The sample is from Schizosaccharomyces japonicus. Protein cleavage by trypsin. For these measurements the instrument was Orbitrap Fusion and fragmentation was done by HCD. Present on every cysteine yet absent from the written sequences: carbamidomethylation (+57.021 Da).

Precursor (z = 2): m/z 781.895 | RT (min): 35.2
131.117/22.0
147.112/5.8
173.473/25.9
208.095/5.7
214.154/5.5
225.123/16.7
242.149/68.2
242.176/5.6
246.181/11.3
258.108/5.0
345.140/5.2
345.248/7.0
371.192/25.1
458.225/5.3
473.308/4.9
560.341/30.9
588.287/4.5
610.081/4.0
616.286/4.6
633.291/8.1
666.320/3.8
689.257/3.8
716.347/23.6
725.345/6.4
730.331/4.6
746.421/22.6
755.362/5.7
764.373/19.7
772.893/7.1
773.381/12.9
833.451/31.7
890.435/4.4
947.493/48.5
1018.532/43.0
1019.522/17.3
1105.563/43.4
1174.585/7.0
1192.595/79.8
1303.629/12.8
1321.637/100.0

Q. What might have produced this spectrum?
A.
1. LQESSANSWSQVVK (0.99)

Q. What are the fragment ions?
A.
y1	147.112
y2	246.181
y3	345.248
y4	473.308
y5	560.341
y6	746.421
y7	833.451
y8	947.493
y9	1018.532
y10	1105.563
y11	1192.595
y12	1321.637
y13++	725.345
b2	242.149
b3	371.192
b4	458.225
b6	616.286
b7	730.331
y11-H2O	1174.585
y11-NH3++	588.287
y12-H2O	1303.629
y13-H2O++	716.347
b2-NH3	225.123
a2	214.154
precursor-H2O++	772.893
precursor-NH3++	773.381
internal-QE	258.108
internal-QES	345.140

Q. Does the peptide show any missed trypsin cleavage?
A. No missed sites.

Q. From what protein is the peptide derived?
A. GYF domain-containing protein (mpd2, B6K087), residues 903 to 916.